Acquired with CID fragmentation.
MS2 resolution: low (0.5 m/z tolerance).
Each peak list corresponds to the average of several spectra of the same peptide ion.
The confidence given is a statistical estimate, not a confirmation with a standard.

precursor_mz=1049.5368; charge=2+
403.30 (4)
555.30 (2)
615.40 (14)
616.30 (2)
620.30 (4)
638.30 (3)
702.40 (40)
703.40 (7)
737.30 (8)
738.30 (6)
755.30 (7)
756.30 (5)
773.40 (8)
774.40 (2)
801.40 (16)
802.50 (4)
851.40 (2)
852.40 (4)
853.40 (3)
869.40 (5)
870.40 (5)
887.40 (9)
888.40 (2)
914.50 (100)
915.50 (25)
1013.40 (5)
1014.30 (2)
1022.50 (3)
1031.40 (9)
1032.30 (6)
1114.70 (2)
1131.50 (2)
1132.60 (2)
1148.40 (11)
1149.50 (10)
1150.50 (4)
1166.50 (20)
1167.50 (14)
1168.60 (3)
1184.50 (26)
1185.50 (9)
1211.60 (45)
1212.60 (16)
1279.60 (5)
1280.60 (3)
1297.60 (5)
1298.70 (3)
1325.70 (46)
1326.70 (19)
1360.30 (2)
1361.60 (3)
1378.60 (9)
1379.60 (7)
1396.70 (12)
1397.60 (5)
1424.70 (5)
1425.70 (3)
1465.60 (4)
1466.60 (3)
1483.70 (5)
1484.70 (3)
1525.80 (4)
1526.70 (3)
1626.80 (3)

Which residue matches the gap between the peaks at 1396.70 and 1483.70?
The interval measures 87.00 and matches serine (S), residue mass 87.03.

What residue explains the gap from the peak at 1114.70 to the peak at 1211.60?
gap=96.90; residue=proline (P); residue mass=97.05

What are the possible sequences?
ENIDTTVNPTVIVSPDAGGAK
Confidence in the match: 0.99
Competing matches: none close

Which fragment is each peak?
y5 403.30
b5-H2O 555.30
y7 615.40
y7 13C 616.30
y8 702.40
y8 13C 703.40
b7-H2O 755.30
b7 773.40
b7 13C 774.40
y9 801.40
y9 13C 802.50
b8-H2O 869.40
b8-NH3 870.40
b8 887.40
b8 13C 888.40
y10 914.50
y10 13C 915.50
y12 1114.70
b11-H2O 1166.50
b11 1184.50
b11 13C 1185.50
y13 1211.60
y13 13C 1212.60
b12-H2O 1279.60
b12 1297.60
b12 13C 1298.70
y14 1325.70
y14 13C 1326.70
b13-H2O 1378.60
b13 1396.70
b13 13C 1397.60
y15 1424.70
y15 13C 1425.70
b14 1483.70
b14 13C 1484.70
y16 1525.80
y16 13C 1526.70
y17 1626.80